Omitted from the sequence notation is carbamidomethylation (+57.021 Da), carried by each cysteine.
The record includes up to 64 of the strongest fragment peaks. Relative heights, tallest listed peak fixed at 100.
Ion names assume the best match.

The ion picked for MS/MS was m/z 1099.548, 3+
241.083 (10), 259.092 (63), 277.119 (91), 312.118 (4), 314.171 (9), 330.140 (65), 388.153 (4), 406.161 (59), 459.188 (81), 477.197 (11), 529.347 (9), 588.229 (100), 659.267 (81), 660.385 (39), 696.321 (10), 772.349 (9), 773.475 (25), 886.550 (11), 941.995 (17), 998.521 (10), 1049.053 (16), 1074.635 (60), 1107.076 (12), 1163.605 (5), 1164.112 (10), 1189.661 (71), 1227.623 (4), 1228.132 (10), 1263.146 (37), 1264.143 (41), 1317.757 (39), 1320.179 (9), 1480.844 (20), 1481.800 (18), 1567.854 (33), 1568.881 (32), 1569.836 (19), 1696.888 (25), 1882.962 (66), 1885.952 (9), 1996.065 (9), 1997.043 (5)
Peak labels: 529.347 = y4, 660.385 = y5, 773.475 = y6, 886.550 = y7, 1074.635 = y9, 1189.661 = y10, 1317.757 = y11, 1480.844 = y12, 1567.854 = y13, 1696.888 = y14, 1882.962 = y16, 941.995 = y16^2, 1996.065 = y17, 998.521 = y17^2, 1049.053 = y18^2, 1227.623 = y21^2, 1263.146 = y22^2, 330.140 = b3, 459.188 = b4, 588.229 = b5, 659.267 = b6, 772.349 = b7, 241.083 = EE-H2O internal, 259.092 = EE internal, 277.119 = FE internal, 314.171 = EAI internal, 388.153 = FEE-H2O internal, 406.161 = FEE internal, 477.197 = AFEE internal, 1228.132 = y21^2 iso1
Candidate sequences:
* (-17.03)-QAFEEAIAELDTLGEESYKDSTLIMQLLR 99%
Intensity explained: 86% | Backbone bonds with an ion: 19 of 28 | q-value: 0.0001 | Neutral mass: 3295.622 Da

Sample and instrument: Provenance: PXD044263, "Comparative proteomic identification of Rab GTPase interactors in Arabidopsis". Sample from Arabidopsis thaliana. Conditions of this sample: strain: Col-0; material: roots; treatment: naphthyl acetic acid; dose: 5 µM; time: 3 days after treatment (17 days growth); medium: 0.3x Murashige and Skoog, 1% sucrose, liquid; extract: anti-GFP co-immunoprecipitation of crosslinked microsomes. The peptides result from digestion with trypsin. Acquisition instrument: Q Exactive.